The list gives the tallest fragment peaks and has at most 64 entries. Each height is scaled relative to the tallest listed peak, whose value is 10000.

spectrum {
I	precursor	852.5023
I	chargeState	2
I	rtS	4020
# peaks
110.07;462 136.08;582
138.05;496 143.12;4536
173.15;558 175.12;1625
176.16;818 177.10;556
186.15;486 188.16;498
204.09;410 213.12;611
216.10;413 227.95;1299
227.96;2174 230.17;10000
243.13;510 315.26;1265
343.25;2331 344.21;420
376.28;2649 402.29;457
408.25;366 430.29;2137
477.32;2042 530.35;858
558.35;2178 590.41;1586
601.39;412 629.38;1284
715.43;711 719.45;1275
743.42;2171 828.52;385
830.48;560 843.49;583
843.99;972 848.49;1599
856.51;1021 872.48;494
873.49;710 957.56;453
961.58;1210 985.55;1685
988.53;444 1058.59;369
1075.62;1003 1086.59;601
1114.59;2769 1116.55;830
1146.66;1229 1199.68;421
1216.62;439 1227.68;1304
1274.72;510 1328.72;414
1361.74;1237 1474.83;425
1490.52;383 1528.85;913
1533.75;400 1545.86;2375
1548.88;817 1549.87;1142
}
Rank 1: [TMT6plex]-LSQANLEEITK[TMT6plex]
P(correct): 99%
Next best: n/a
PTMs: a TMT 6/10/11-plex tag on the N-terminus and a TMT 6/10/11-plex tag on K11
Elemental formula: C69[13C]8H132N16[15N]2O24
Share of listed intensity explained: 67%
Bonds covered: 10 of 10
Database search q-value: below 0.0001
Neutral mass: 1702.990 Da
Ion assignments: {"376.28": "y1", "477.32": "y2", "590.41": "y3", "719.45": "y4", "848.49": "y5", "961.58": "y6", "1075.62": "y7", "1146.66": "y8", "1274.72": "y9", "1361.74": "y10", "343.25": "b1", "430.29": "b2", "558.35": "b3", "629.38": "b4", "743.42": "b5", "856.51": "b6", "985.55": "b7", "1114.59": "b8", "1227.68": "b9", "1328.72": "b10", "830.48": "y5-H2O", "1058.59": "y7-NH3", "315.26": "a1", "402.29": "a2", "530.35": "a3", "601.39": "a4", "715.43": "a5", "828.52": "a6", "957.56": "a7", "1086.59": "a8", "1199.68": "a9", "843.49": "precursor-H2O^2", "843.99": "precursor-NH3^2", "216.10": "SQ internal", "243.13": "LE internal", "230.17": "tag ion"}

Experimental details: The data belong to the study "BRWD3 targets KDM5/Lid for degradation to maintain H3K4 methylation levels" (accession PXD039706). This sample is of Drosophila melanogaster origin. The sample: material: embryos; time: 18-24 h after egg laying; extract: anti-HA immunoprecipitation; mixed conditions: BRWD3-HA IP and Oregon-R control IP, 3 replicates each. Digestion was done with trypsin. The peptide ions were fragmented by HCD; the mass spectrometer was Orbitrap Fusion.